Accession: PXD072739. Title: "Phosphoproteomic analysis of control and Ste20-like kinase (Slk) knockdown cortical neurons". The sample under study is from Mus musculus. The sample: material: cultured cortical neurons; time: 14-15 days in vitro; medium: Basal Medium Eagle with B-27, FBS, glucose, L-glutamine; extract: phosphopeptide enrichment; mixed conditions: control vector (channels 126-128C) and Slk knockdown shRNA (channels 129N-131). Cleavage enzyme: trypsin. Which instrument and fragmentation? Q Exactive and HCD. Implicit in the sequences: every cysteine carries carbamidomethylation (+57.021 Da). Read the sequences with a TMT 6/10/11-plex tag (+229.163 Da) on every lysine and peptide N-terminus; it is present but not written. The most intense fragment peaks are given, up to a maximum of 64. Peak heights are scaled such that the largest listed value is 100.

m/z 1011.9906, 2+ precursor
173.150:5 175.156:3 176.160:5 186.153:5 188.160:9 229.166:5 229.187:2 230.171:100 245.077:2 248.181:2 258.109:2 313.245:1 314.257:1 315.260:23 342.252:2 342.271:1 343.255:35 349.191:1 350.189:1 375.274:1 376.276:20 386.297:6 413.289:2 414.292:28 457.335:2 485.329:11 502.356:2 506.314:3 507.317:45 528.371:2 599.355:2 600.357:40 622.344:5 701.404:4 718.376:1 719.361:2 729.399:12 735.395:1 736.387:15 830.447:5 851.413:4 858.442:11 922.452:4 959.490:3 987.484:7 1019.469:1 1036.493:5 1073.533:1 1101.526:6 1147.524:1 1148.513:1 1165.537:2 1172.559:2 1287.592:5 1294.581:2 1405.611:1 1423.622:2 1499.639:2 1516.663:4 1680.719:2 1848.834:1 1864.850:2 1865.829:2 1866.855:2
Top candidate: LAADEEENADNN[+0.9840]MK, 99%
PTMs: deamidation on N12 | Precursor error: +2.4 ppm | Bond coverage: 13 of 13 | Protein: Transferrin receptor protein 1 (Tfrc, Q62351) | Residues: 40-53 | Taxon: Mus musculus | Observed mass: 2021.967 Da | Order not fixed by the main ion series: none
Matched peaks:
173.150 5 ?
175.156 3 ?
176.160 5 ?
186.153 5 ?
188.160 9 ?
229.166 5 ?
229.187 2 ?
230.171 100 whole tag
245.077 2 internal-DE
248.181 2 ?
258.109 2 internal-AAD
313.245 1 ?
314.257 1 ?
315.260 23 a1
342.252 2 ?
342.271 1 ?
343.255 35 b1
349.191 1 ?
350.189 1 ?
375.274 1 ?
376.276 20 y1
386.297 6 a2
413.289 2 ?
414.292 28 b2
457.335 2 a3
485.329 11 b3
502.356 2 ?
506.314 3 ?
507.317 45 y2
528.371 2 ?
599.355 2 ?
600.357 40 b4
622.344 5 y3
701.404 4 a5
718.376 1 y4-H2O
719.361 2 y4-NH3
729.399 12 b5
735.395 1 ?
736.387 15 y4
830.447 5 a6
851.413 4 y5
858.442 11 b6
922.452 4 y6
959.490 3 a7
987.484 7 b7
1019.469 1 y7-NH3
1036.493 5 y7
1073.533 1 a8
1101.526 6 b8
1147.524 1 y8-H2O
1148.513 1 y8-NH3
1165.537 2 y8
1172.559 2 b9
1287.592 5 b10
1294.581 2 y9
1405.611 1 y10-H2O
1423.622 2 y10
1499.639 2 b12-NH3
1516.663 4 b12
1680.719 2 y13
1848.834 1 ?
1864.850 2 ?
1865.829 2 ?
1866.855 2 ?